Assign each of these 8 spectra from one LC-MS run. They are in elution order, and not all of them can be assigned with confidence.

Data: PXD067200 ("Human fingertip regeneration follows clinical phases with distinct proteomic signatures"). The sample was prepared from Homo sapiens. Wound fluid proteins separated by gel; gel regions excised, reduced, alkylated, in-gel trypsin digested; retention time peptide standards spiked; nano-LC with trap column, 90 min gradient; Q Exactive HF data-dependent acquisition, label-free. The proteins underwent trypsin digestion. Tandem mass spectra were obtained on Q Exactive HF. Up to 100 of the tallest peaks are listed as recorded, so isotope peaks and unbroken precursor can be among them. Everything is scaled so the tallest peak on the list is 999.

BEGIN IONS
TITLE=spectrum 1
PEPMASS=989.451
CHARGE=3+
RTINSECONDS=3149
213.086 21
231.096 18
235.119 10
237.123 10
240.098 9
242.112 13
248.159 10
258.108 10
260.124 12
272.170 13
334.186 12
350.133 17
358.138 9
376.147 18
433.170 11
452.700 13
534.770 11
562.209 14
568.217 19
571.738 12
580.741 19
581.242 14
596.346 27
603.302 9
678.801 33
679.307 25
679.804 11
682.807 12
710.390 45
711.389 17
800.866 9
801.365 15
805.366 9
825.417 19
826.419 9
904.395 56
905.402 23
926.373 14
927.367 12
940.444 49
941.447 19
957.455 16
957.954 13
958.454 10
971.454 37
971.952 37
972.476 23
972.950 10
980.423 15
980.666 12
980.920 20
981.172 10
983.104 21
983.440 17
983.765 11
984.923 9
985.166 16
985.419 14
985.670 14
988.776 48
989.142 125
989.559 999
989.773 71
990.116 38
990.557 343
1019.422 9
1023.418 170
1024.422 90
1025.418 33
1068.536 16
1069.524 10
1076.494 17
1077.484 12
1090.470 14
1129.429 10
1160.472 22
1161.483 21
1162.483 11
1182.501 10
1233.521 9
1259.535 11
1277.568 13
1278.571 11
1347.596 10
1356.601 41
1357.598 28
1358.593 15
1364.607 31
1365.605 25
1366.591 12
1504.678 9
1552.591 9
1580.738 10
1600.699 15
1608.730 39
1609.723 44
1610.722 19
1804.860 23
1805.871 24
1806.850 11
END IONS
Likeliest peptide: TSALSAK[+43.0058]SC[+57.0215]ESNSPFPVHPGTAEC[+57.0215]C[+57.0215]TK (likely, 70%); or other (long shot, 30%)
Labelled peaks: [(248.16, "y2"), (568.22, "y4"), (926.37, "y8"), (1023.42, "y9"), (1160.47, "y10"), (580.74, "y10^2+"), (1259.54, "y11"), (1356.60, "y12"), (678.80, "y12^2+"), (1600.70, "y14"), (800.87, "y14^2+"), (260.12, "b3"), (1366.59, "b13"), (1806.85, "b17"), (376.15, "y6-17^2+"), (571.74, "y10-18^2+"), (242.11, "b3-18"), (334.19, "int(PVH)"), (581.24, "y10^2+ isotope"), (679.31, "y12^2+ isotope"), (679.80, "y12^2+ 2nd isotope"), (801.37, "y14^2+ isotope"), (1024.42, "y9 isotope"), (1025.42, "y9 2nd isotope"), (1161.48, "y10 isotope"), (1162.48, "y10 2nd isotope"), (1357.60, "y12 isotope"), (1358.59, "y12 2nd isotope")]

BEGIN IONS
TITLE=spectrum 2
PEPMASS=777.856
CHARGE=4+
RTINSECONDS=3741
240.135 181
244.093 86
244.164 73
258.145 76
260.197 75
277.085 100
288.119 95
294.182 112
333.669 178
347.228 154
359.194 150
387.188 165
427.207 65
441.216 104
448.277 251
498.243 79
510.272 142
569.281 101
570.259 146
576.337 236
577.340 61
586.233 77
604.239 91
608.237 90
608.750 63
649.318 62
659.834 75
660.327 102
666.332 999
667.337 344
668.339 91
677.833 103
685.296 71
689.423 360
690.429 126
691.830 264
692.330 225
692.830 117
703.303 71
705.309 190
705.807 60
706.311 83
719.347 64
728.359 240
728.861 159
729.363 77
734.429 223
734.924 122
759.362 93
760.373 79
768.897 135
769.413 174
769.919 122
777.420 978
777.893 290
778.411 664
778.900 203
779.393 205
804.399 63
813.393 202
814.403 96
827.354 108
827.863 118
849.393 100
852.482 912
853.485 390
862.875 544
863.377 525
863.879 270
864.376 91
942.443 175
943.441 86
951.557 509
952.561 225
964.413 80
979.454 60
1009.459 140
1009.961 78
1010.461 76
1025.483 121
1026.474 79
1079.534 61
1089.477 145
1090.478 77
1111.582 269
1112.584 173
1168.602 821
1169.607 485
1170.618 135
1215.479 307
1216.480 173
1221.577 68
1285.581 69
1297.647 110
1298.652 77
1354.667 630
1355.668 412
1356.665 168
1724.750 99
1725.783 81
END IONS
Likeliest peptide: GEFYSENHHNPPPFAPPVM[+15.9949]EFPAAHDR isolated at M+2 (near certain, 99%)
Bond coverage: 12 of 26
Order not shown by the fragments: G1-N10, P13-F14, P17-V18, H25-R27
Labelled peaks: [(427.21, "y3"), (498.24, "y4"), (569.28, "y5"), (666.33, "y6"), (333.67, "y6^2+"), (813.39, "y7"), (942.44, "y8"), (1089.48, "y9"), (1285.58, "y11"), (691.83, "y12^2+"), (849.39, "y15^2+"), (1215.48, "b10"), (608.24, "b10^2+"), (705.31, "b12^2+"), (827.35, "b14^2+"), (1724.75, "b15"), (862.88, "b15^2+"), (1009.46, "b18^2+"), (649.32, "y6-17"), (1025.48, "y9-64"), (659.83, "y12-64^2+"), (240.14, "int(PAA)"), (294.18, "int(PPV)"), (441.22, "int(PPVM[+15.9949])"), (510.27, "int(PPPFA)"), (570.26, "int(PPVM[+15.9949]E)"), (667.34, "y6 isotope"), (668.34, "y6 2nd isotope"), (692.33, "y12^2+ isotope"), (692.83, "y12^2+ 2nd isotope"), (705.81, "b12^2+ isotope"), (706.31, "b12^2+ 2nd isotope"), (814.40, "y7 isotope"), (827.86, "b14^2+ isotope"), (863.38, "b15^2+ isotope"), (863.88, "b15^2+ 2nd isotope"), (864.38, "b15^2+ 3rd isotope"), (943.44, "y8 isotope"), (1009.96, "b18^2+ isotope"), (1010.46, "b18^2+ 2nd isotope"), (1090.48, "y9 isotope"), (1216.48, "b10 isotope")]

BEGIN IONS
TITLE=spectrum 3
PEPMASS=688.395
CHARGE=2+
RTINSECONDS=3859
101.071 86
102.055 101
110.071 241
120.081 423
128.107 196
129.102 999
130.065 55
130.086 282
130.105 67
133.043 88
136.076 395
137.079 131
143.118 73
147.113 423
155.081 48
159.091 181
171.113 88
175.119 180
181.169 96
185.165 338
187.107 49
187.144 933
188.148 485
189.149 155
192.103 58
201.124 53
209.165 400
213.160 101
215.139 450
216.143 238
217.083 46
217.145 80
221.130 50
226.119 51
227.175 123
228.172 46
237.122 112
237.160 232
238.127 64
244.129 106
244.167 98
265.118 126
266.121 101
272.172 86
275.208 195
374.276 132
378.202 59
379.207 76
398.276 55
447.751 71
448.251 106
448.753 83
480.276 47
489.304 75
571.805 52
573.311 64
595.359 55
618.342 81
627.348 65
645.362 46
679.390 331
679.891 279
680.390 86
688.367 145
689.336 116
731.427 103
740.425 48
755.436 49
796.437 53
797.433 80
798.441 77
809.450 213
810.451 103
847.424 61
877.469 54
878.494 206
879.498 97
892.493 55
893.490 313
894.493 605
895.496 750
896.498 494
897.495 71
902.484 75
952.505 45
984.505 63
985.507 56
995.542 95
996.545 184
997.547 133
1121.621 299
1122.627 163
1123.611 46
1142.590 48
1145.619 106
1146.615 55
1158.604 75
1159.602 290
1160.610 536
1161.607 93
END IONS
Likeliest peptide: [+42.0106]-LVDKFLEDVKK (likely, 80%); or other (long shot, 20%)
Labelled peaks: [(147.11, "y1"), (275.21, "y2"), (374.28, "y3"), (489.30, "y4"), (618.34, "y5"), (731.43, "y6"), (878.49, "y7"), (1121.62, "y9"), (645.36, "b5"), (129.10, "y1-18"), (130.09, "y1-17"), (237.16, "b2-18"), (480.28, "b4-18"), (627.35, "b5-18"), (740.43, "b6-18"), (984.51, "b8-18"), (128.11, "a1"), (227.18, "a2"), (679.39, "precursor-18^2+"), (102.06, "imm E"), (120.08, "imm F"), (130.11, "y1-18 isotope"), (679.89, "precursor-18^2+ isotope"), (680.39, "precursor-18^2+ 2nd isotope"), (879.50, "y7 isotope"), (985.51, "b8-18 isotope"), (1122.63, "y9 isotope")]

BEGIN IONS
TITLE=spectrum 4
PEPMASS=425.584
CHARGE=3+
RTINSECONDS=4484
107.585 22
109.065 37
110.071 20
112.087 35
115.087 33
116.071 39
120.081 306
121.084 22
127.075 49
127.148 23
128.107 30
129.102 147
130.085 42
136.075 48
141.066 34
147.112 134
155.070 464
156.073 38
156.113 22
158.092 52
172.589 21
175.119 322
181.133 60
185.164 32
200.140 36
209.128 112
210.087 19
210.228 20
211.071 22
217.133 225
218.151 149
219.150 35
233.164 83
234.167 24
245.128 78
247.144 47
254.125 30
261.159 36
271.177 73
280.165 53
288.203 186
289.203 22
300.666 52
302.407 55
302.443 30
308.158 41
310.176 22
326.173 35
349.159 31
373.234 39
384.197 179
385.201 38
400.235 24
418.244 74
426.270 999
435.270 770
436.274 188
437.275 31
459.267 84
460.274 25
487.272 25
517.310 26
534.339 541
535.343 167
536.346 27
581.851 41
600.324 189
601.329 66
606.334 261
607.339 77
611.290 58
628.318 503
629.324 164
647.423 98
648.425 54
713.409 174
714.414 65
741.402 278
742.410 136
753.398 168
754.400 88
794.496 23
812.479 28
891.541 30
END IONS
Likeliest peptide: [+42.0106]-ANRPFLVFIR (very likely, 85%); or other (long shot, 15%)
Bond coverage: 7 of 9
Order not shown by the fragments: A1-R3
Labelled peaks: [(175.12, "y1"), (288.20, "y2"), (435.27, "y3"), (534.34, "y4"), (647.42, "y5"), (794.50, "y6"), (891.54, "y7"), (384.20, "b3"), (628.32, "b5"), (741.40, "b6"), (158.09, "y1-17"), (271.18, "y2-17"), (418.24, "y3-17"), (517.31, "y4-17"), (210.09, "b2-18"), (211.07, "b2-17"), (611.29, "b5-17"), (600.32, "a5"), (713.41, "a6"), (217.13, "int(PF-28)"), (219.15, "int(VF-28)"), (233.16, "int(FL-28)"), (245.13, "int(PF)"), (247.14, "int(VF)"), (261.16, "int(FL)"), (112.09, "imm R-17"), (120.08, "imm F"), (121.08, "imm F isotope"), (234.17, "int(FL-28) isotope"), (289.20, "y2 isotope"), (385.20, "b3 isotope"), (436.27, "y3 isotope"), (437.28, "y3 2nd isotope"), (535.34, "y4 isotope"), (536.35, "y4 2nd isotope"), (601.33, "a5 isotope"), (629.32, "b5 isotope"), (648.43, "y5 isotope"), (714.41, "a6 isotope"), (742.41, "b6 isotope")]

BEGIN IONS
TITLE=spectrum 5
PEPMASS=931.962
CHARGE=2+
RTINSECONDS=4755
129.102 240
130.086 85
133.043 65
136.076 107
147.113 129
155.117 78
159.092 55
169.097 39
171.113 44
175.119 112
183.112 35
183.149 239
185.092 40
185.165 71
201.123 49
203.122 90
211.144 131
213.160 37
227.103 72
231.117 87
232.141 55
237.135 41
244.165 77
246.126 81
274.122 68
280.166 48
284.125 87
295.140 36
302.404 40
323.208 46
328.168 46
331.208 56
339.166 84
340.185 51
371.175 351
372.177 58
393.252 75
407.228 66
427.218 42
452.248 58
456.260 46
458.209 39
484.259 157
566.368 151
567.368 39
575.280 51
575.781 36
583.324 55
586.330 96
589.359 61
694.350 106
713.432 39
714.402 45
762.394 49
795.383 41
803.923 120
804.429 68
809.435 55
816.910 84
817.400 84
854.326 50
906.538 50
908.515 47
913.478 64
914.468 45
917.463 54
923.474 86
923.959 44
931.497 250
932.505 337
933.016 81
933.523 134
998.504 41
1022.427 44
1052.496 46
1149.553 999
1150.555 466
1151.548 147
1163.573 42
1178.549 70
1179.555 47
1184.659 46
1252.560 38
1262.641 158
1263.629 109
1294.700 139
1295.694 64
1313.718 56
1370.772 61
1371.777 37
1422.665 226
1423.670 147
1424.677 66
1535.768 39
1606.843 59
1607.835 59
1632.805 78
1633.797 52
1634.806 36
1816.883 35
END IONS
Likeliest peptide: VMPIC[+57.0215]LPSK[+27.9949]DYAEVGR (likely, 70%); or VMPIC[+57.0215]LPS[+27.9949]KDYAEVGR (long shot, 20%)
These differ only in where the modification sits.
Labelled peaks, assuming the first: [(175.12, "y1"), (232.14, "y2"), (331.21, "y3"), (694.35, "y6"), (1052.50, "y9"), (1149.55, "y10"), (575.28, "y10^2+"), (1262.64, "y11"), (1422.67, "y12"), (1632.81, "y14"), (816.91, "y14^2+"), (231.12, "b2"), (328.17, "b3"), (203.12, "a2"), (371.18, "int(PIC[+57.0215])"), (458.21, "int(C[+57.0215]LPS)"), (484.26, "int(PIC[+57.0215]L)"), (133.04, "imm C(cam)"), (136.08, "imm Y"), (372.18, "int(PIC[+57.0215]) isotope"), (575.78, "y10^2+ isotope"), (1150.56, "y10 isotope"), (1151.55, "y10 2nd isotope"), (1423.67, "y12 isotope"), (1424.68, "y12 2nd isotope"), (1633.80, "y14 isotope"), (1634.81, "y14 2nd isotope")]

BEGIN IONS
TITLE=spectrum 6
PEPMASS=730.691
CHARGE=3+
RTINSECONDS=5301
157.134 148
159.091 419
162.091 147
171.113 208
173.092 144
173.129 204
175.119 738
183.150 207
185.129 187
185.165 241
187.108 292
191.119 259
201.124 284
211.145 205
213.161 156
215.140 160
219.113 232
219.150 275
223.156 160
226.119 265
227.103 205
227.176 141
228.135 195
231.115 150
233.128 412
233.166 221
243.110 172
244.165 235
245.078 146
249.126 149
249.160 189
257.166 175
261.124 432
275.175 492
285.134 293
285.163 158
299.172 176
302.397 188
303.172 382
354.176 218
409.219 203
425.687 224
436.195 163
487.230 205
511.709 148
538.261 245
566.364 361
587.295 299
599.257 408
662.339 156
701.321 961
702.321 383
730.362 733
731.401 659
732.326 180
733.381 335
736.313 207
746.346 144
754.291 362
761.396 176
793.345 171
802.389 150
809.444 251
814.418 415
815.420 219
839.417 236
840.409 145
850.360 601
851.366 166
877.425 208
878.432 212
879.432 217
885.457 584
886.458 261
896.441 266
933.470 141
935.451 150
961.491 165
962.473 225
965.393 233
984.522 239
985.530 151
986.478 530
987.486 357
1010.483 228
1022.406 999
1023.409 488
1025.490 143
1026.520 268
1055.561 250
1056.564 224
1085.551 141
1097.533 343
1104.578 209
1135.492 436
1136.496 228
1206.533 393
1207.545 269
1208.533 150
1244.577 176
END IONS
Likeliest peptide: [+42.0106]-IFFHLNAVALGDGGHYTC[+57.0215]R (very likely, 85%); or other (long shot, 15%)
Bond coverage: 14 of 18
Order not shown by the fragments: I1-F2, F3-H4, L5-N6, T17-C18
Labelled peaks: [(175.12, "y1"), (436.20, "y3"), (599.26, "y4"), (736.31, "y5"), (793.35, "y6"), (850.36, "y7"), (425.69, "y7^2+"), (965.39, "y8"), (1022.41, "y9"), (511.71, "y9^2+"), (1135.49, "y10"), (1206.53, "y11"), (802.39, "y15^2+"), (303.17, "b2"), (587.30, "b4"), (814.42, "b6"), (885.46, "b7"), (984.52, "b8"), (1055.56, "b9"), (935.45, "y17-18^2+"), (285.16, "b2-18"), (662.34, "b12-17^2+"), (275.18, "a2"), (299.17, "int(LNA)"), (815.42, "b6 isotope"), (851.37, "y7 isotope"), (886.46, "b7 isotope"), (985.53, "b8 isotope"), (1023.41, "y9 isotope"), (1056.56, "b9 isotope"), (1136.50, "y10 isotope"), (1207.55, "y11 isotope")]

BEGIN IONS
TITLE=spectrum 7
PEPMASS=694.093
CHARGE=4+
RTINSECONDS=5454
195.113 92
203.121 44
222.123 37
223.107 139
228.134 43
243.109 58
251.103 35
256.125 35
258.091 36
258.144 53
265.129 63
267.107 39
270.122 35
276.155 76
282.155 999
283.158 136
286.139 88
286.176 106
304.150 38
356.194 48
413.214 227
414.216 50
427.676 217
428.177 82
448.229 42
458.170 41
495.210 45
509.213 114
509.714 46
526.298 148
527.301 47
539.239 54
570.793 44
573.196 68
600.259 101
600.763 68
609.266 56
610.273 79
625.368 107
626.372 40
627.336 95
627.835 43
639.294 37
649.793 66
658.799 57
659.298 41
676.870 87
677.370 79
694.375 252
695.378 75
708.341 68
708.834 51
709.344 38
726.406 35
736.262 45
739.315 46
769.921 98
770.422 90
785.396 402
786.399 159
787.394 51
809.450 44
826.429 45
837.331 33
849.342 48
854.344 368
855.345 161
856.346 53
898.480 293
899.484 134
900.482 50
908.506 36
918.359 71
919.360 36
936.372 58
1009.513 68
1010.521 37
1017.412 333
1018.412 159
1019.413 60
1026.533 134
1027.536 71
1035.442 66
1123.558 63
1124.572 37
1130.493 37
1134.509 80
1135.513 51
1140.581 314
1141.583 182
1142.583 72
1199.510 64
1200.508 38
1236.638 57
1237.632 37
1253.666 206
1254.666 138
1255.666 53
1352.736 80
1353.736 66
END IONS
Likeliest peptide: no confident match

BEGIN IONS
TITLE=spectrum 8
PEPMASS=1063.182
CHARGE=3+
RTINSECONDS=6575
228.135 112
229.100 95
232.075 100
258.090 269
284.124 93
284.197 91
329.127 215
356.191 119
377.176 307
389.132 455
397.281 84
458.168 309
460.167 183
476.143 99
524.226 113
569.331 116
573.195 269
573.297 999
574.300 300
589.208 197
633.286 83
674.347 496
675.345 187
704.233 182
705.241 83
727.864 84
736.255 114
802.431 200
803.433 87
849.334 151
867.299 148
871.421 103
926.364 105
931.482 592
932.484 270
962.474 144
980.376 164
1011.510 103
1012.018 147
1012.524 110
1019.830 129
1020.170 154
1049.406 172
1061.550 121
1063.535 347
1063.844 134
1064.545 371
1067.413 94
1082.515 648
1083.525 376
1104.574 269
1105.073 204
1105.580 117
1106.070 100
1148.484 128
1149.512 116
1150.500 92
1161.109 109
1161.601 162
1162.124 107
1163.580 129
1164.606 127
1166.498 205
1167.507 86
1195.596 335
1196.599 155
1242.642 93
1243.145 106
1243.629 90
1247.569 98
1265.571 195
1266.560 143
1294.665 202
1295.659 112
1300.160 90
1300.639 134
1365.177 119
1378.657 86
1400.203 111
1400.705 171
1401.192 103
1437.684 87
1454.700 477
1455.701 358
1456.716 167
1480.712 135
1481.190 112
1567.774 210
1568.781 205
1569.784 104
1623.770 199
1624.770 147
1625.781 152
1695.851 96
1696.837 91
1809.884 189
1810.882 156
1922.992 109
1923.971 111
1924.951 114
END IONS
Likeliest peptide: MPC[+57.0215]AEDYLSVVLNQLC[+71.0371]VLHEKTPVSDR (long shot, 35%); or other (likely, 65%)
Labelled peaks: [(377.18, "y3"), (573.30, "y5"), (674.35, "y6"), (802.43, "y7"), (931.48, "y8"), (727.86, "y12^2+"), (1695.85, "y14"), (1809.88, "y15"), (1922.99, "y16"), (1104.57, "y19^2+"), (1161.11, "y20^2+"), (1242.64, "y21^2+"), (1300.16, "y22^2+"), (1400.20, "y24^2+"), (229.10, "b2"), (389.13, "b3"), (460.17, "b4"), (589.21, "b5"), (704.23, "b6"), (867.30, "b7"), (980.38, "b8"), (1067.41, "b9"), (1166.50, "b10"), (1265.57, "b11"), (1378.66, "b12"), (1164.61, "y10-17"), (1437.68, "y12-17"), (1049.41, "b9-18"), (1148.48, "b10-18"), (228.14, "int(LN)"), (232.08, "int(C[+57.0215]A)"), (258.09, "int(PC[+57.0215])"), (329.13, "int(PC[+57.0215]A)"), (356.19, "int(LNQ)"), (458.17, "int(PC[+57.0215]AE)"), (476.14, "int(C[+57.0215]AED)"), (573.20, "int(PC[+57.0215]AED)"), (736.26, "int(PC[+57.0215]AEDY)"), (574.30, "y5 isotope"), (675.35, "y6 isotope"), (705.24, "b6 isotope"), (803.43, "y7 isotope"), (932.48, "y8 isotope"), (1105.07, "y19^2+ isotope"), (1105.58, "y19^2+ 2nd isotope"), (1161.60, "y20^2+ isotope"), (1167.51, "b10 isotope"), (1243.15, "y21^2+ isotope"), (1400.71, "y24^2+ isotope"), (1810.88, "y15 isotope")]